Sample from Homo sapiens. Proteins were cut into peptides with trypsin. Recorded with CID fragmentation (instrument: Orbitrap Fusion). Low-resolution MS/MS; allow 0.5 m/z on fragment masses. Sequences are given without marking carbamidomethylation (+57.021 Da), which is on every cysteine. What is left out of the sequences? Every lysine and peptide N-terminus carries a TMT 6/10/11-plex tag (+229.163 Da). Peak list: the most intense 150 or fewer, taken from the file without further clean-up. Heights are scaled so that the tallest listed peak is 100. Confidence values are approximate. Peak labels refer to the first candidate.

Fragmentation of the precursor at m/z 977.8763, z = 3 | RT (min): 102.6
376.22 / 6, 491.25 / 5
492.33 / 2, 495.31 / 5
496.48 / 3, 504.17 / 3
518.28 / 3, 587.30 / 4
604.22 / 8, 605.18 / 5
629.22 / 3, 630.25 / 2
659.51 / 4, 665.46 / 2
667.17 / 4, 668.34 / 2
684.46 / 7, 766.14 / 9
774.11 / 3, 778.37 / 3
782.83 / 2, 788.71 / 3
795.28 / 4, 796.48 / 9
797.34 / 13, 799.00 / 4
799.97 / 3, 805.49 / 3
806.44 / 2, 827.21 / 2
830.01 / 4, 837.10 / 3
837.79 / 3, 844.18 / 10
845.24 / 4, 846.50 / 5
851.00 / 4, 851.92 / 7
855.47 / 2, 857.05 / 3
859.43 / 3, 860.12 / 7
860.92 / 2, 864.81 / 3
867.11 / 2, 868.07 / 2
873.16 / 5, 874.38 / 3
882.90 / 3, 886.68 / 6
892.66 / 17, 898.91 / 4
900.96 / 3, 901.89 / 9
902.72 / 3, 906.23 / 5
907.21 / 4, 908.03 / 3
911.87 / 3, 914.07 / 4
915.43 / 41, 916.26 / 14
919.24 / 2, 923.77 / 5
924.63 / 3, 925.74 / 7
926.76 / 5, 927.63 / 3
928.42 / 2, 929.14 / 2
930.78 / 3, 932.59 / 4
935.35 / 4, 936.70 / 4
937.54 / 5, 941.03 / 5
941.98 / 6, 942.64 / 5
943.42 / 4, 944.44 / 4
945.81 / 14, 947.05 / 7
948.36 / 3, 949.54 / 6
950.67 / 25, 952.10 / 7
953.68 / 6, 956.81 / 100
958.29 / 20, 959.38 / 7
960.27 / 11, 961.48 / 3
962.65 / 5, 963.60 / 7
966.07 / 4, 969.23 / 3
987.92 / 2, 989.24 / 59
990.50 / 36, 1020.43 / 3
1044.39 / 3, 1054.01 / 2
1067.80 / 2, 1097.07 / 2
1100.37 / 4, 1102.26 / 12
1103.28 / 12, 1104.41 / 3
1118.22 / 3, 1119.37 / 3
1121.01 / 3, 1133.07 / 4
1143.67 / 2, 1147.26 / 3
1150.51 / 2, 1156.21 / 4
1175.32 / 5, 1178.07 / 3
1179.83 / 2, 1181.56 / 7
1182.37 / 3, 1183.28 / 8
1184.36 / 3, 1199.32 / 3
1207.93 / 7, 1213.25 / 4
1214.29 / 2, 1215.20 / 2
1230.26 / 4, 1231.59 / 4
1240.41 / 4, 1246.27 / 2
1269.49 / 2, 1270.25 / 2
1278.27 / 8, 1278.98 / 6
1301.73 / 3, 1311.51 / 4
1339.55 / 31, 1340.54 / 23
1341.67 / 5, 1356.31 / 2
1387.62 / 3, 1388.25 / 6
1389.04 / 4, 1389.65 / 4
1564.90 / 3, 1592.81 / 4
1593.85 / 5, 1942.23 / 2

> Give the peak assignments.
y2 at 504.17, b4 at 629.22, y3 at 667.17, y4 at 795.28, y11(2+) at 797.34, b6 at 844.18, b6 isotope at 845.24, b15(2+) at 915.43, y6 at 989.24, y7 at 1102.26, b10 at 1240.41, b21(2+) at 1278.27, b11 at 1339.55, b11 isotope at 1340.54

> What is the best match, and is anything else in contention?
* ASLQSQLPEGVPQHQLPPQYQK [0.99]